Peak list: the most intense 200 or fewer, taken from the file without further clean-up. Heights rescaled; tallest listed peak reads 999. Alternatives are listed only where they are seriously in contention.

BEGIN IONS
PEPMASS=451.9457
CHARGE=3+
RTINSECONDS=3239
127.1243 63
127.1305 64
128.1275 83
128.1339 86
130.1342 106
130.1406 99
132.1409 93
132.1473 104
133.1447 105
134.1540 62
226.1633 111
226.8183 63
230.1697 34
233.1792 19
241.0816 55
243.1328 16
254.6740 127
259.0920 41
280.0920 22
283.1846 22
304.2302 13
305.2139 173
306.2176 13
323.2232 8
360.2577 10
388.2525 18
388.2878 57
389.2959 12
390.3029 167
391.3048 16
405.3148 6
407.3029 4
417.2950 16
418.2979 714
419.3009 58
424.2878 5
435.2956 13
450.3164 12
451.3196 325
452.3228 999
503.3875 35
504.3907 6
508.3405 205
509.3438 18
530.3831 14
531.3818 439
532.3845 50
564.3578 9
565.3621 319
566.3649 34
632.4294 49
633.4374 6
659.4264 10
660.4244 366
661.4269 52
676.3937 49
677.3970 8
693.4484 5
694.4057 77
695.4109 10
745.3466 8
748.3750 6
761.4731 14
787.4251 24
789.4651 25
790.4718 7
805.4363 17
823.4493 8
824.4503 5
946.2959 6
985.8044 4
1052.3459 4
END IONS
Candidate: [TMTpro]-IIEEGGK[TMTpro] (near certain)
Modifications: a TMTpro tag on the N-terminus and a TMTpro tag on K7
Formula: C48[13C]14H106N10[15N]4O18
Mass error: -0.6 ppm
Share of listed intensity explained: 71%
Cleavages seen: 6 of 6
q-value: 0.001
Organism: Bdellovibrio bacteriovorus
Precursor neutral mass: 1352.815 Da
Stretches of unproven order: none
Marked peaks:
226.16: y1++ +K[TMTpro]
508.34: y2 +G
254.67: y2++
565.36: y3 +G
283.18: y3++
694.41: y4 +E
823.45: y5 +E
418.30: b1 +[TMTpro]-I
531.38: b2 +I
660.42: b3 +E
789.47: b4 +E
676.39: y4-H2O
805.44: y5-H2O
390.30: a1
503.39: a2
632.43: a3
761.47: a4
241.08: int(EE-H2O)
243.13: int(IE)
259.09: int(EE)
305.21: intact tag
127.12: reporter
127.13: reporter
128.13: reporter
128.13: reporter
130.13: reporter
130.14: reporter
132.14: reporter
132.15: reporter
133.14: reporter
134.15: reporter
306.22: intact tag 13C
391.30: a1 13C
419.30: b1 13C
504.39: a2 13C
509.34: y2 13C
532.38: b2 13C
566.36: y3 13C
633.44: a3 13C
661.43: b3 13C
677.40: y4-H2O 13C
695.41: y4 13C
790.47: b4 13C
824.45: y5 13C

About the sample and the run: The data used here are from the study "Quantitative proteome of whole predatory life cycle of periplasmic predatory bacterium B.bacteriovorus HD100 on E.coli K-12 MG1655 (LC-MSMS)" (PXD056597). Material from Bdellovibrio bacteriovorus HD100 was analysed. Sample conditions: strain: HD100 and K-12 MG1655; material: cell pellet; genotype: wild type; medium: Ca/HEPES buffer. Protein digestion was performed with trypsin. The instrument was Orbitrap Fusion Lumos.